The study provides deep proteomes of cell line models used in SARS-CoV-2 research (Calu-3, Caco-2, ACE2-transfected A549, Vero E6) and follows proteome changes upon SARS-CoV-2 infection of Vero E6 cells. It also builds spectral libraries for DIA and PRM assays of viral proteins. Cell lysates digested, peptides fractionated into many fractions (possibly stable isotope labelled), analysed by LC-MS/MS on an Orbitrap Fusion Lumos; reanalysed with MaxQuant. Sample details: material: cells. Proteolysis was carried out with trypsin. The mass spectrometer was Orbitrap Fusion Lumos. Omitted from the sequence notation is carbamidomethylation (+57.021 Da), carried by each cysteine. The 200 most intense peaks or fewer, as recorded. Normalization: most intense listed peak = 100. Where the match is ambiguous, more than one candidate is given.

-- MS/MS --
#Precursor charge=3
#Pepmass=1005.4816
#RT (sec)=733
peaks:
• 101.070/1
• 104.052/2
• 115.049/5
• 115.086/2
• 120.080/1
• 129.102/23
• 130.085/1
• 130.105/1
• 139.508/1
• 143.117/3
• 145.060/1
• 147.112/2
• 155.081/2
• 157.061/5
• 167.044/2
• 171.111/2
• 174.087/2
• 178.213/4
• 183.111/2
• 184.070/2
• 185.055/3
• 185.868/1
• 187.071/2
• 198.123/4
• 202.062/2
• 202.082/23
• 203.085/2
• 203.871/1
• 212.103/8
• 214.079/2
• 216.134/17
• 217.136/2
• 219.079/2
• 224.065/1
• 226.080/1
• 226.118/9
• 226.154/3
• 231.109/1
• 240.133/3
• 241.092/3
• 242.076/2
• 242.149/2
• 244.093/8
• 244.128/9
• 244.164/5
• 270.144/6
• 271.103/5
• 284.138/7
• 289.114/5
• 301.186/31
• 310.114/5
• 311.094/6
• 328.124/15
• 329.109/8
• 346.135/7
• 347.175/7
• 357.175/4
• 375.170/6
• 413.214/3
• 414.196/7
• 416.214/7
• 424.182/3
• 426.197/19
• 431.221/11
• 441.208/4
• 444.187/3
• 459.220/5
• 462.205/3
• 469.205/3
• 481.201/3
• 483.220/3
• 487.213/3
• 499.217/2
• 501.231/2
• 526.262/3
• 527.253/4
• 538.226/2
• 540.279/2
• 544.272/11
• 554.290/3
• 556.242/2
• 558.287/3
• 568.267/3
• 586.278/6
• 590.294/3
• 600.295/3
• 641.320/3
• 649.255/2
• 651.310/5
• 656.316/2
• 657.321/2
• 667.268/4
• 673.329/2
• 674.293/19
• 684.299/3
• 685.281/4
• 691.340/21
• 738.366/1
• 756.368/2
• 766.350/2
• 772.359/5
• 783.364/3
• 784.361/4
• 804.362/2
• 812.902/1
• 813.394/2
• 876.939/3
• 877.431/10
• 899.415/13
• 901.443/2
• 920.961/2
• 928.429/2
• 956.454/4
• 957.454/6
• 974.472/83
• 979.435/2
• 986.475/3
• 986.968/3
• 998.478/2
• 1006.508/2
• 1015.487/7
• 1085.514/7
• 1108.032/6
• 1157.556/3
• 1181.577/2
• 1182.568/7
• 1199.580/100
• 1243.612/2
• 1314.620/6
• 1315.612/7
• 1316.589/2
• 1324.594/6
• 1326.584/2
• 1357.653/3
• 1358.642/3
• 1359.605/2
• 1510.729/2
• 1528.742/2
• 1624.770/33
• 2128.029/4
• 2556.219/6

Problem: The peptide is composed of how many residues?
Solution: Residues: 29.

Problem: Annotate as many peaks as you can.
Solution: 101.07 immonium Q, 104.05 immonium M, 115.05 internal GG, 120.08 immonium F, 129.10 y1-H2O, 130.09 y1-NH3, 130.11 y1-H2O iso1, 143.12 internal GL-CO, 145.06 internal SG, 147.11 y1, 155.08 internal GP, 171.11 internal GL, 174.09 a2, 184.07 b2-H2O, 185.06 b2-NH3, 187.07 internal GE, 198.12 internal PQ-CO, 202.08 b2, 203.09 b2 iso1, 212.10 internal PN, 216.13 internal SK, 217.14 internal SK iso1, 219.08 internal MS, 226.12 internal PQ, 226.15 y2-H2O, 244.09 internal QD, 244.13 internal VSG, 244.16 y2, 271.10 b3-H2O, 284.14 internal PW, 289.11 b3, 301.19 y3, 328.12 b4-H2O, 329.11 b4-NH3, 346.14 b4, 347.18 internal MSK, 357.18 internal LGGE, 375.17 internal SGVM, 416.21 y4, 426.20 internal PNVD, 441.21 b5-H2O, 459.22 b5, 499.22 b6-NH3, 526.26 y5-H2O, 544.27 y5, 600.30 y10^2, 651.31 internal PNVDPQ, 656.32 internal PQPWF, 673.33 y6-H2O, 674.29 internal PWFQD, 684.30 b8-H2O, 685.28 b8-NH3, 691.34 y6, 783.36 b9-H2O, 876.94 y15^2, 956.45 y8-H2O, 957.45 y8-NH3, 974.47 y8, 1085.51 y9-NH3, 1181.58 y10-H2O, 1199.58 y10, 1314.62 y11, 1624.77 y14, 2556.22 y24

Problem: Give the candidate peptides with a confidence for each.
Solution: SNSGLGGEVSGVMSKPNVDPQPWFQDGPK (99%)

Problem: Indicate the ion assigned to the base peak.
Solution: m/z 1199.580: y10, the last 10 residues (PQPWFQDGPK), charge 1+.

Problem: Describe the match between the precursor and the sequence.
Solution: Expected m/z 1005.4819; deviation -0.3 ppm.

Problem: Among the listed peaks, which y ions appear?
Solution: y1, y2, y3, y4, y5, y6, y8, y10, y11, y14, y15 and y24.